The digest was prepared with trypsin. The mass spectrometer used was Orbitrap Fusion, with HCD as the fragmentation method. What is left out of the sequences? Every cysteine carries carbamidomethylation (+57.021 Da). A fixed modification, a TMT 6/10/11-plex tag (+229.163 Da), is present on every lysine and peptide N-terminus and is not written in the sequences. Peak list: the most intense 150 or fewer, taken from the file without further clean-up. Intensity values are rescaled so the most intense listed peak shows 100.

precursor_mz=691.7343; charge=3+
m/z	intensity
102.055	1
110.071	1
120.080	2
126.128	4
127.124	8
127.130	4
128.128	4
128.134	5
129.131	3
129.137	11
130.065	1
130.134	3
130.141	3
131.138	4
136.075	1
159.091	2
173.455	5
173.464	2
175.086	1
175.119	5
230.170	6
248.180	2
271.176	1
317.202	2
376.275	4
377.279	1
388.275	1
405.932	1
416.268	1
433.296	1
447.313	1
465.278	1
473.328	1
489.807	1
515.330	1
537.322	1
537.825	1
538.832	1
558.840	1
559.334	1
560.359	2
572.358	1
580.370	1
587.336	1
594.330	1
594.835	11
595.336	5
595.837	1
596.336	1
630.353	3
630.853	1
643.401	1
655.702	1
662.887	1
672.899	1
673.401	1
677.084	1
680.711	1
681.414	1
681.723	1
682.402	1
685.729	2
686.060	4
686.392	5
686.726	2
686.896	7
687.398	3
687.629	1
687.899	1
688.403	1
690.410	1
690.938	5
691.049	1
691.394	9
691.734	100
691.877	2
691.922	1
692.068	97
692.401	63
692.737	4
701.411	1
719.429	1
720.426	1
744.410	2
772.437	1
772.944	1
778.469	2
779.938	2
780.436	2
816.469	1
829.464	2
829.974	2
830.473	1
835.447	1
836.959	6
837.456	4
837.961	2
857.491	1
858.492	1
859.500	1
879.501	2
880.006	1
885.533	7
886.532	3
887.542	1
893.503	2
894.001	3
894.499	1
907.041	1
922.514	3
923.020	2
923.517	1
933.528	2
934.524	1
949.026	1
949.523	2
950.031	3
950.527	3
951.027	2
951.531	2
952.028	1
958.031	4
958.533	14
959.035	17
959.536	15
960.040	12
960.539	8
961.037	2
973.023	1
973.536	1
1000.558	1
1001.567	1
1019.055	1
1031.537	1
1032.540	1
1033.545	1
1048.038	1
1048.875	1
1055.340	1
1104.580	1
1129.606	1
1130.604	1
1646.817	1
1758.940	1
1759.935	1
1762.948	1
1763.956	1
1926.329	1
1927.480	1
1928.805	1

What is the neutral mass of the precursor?
The neutral mass is 2072.181 Da, from (m/z − 1.00728) × 3.

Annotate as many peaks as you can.
175.119,y1
515.330,y4
701.411,y5
885.533,y7
1000.558,y8
1129.606,y9
772.437,y11²⁺
829.464,y12²⁺
317.202,b1
416.268,b2
587.336,b4
537.322,b6²⁺
594.835,b7²⁺
630.353,b8²⁺
686.896,b9²⁺
779.938,b10²⁺
836.959,b11²⁺
893.503,b12²⁺
950.031,b13²⁺
271.176,y2-NH3
388.275,a2
685.729,precursor-H2O³⁺
686.060,precursor-NH3³⁺
691.734,precursor³⁺
102.055,imm. E
159.091,imm. W
230.170,whole tag
126.128,reporter ion
127.124,reporter ion
127.130,reporter ion
128.128,reporter ion
128.134,reporter ion
129.131,reporter ion
129.137,reporter ion
130.134,reporter ion
130.141,reporter ion
131.138,reporter ion
537.825,b6²⁺ 13C
595.336,b7²⁺ 13C
595.837,b7²⁺ 13C2
596.336,b7²⁺ 13C3
630.853,b8²⁺ 13C
686.392,precursor-NH3³⁺ 13C
686.726,precursor-NH3³⁺ 13C2
687.398,b9²⁺ 13C
687.899,b9²⁺ 13C2
688.403,b9²⁺ 13C3
692.068,precursor³⁺ 13C
692.401,precursor³⁺ 13C2
692.737,precursor³⁺ 13C3
772.944,y11²⁺ 13C
780.436,b10²⁺ 13C
829.974,y12²⁺ 13C
830.473,y12²⁺ 13C2
837.456,b11²⁺ 13C
837.961,b11²⁺ 13C2
886.532,y7 13C
887.542,y7 13C2
894.001,b12²⁺ 13C
894.499,b12²⁺ 13C2
950.527,b13²⁺ 13C
951.027,b13²⁺ 13C2
951.531,b13²⁺ 13C3
1001.567,y8 13C
1130.604,y9 13C

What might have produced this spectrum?
1) SVNGKEDAIWNLLR, very strong, 99%